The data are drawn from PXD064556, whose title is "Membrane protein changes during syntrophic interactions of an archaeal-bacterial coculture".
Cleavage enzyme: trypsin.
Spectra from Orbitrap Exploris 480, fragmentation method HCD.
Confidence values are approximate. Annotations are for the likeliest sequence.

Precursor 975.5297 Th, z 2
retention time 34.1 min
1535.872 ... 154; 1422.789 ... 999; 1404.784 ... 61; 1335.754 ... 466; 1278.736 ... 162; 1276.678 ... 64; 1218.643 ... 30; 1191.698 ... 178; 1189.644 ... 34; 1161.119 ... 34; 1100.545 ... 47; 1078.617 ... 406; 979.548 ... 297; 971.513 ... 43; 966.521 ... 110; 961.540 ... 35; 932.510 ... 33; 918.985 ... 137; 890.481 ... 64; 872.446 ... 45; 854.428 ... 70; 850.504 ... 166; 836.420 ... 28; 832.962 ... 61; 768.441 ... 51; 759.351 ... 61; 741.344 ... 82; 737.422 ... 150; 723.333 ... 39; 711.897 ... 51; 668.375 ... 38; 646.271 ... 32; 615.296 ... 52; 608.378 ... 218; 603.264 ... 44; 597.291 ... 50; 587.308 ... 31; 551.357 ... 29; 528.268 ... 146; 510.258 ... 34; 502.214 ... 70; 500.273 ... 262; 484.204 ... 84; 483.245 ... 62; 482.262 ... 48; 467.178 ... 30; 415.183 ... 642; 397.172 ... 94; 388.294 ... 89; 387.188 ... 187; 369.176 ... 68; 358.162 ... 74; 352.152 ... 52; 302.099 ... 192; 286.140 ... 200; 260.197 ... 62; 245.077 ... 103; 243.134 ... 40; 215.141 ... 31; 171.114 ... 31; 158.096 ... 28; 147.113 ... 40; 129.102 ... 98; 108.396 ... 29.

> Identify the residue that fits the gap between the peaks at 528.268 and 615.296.
The peaks are 87.028 apart, matching serine (S) with residue mass 87.032.

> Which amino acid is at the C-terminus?
Lysine, symbol K.

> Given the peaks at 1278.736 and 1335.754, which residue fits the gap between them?
A residue mass of 57.021, that of glycine (G), matches the observed gap of 57.018.

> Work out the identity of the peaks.
129.10: y1-H2O | 147.11: y1 | 171.11: b2 | 215.14: internal EI-CO | 243.13: internal EI | 245.08: internal DE | 260.20: y2 | 286.14: b3 | 302.10: internal GDE | 358.16: internal DEI | 387.19: a4 | 388.29: y3 | 397.17: b4-H2O | 415.18: b4 | 500.27: a5 | 510.26: b5-H2O | 528.27: b5 | 551.36: y4 | 587.31: a6 | 597.29: b6-H2O | 608.38: y5 | 615.30: b6 | 668.38: y12++ | 711.90: y13++ | 737.42: y6 | 741.34: b8-H2O | 759.35: b8 | 768.44: y14++ | 832.96: y15++ | 850.50: y7 | 854.43: b9-H2O | 872.45: b9 | 890.48: y16++ | 918.99: y17++ | 961.54: y8-H2O | 966.52: prec-H2O++ | 971.51: b10 | 979.55: y8 | 1078.62: y9 | 1100.55: b11 | 1191.70: y10 | 1278.74: y11 | 1335.75: y12 | 1404.78: y13-H2O | 1422.79: y13 | 1535.87: y14

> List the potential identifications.
IGDEISGSIVELEGYKLK
Confidence: 0.99
Also possible: none found

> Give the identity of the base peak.
The ion observed at m/z 1422.789 is y13. It represents the last 13 residues (SGSIVELEGYKLK), charge 1+.

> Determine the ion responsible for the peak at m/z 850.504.
The ion y7 gives the peak at m/z 850.504; it corresponds to the last 7 residues (LEGYKLK), charge 1+.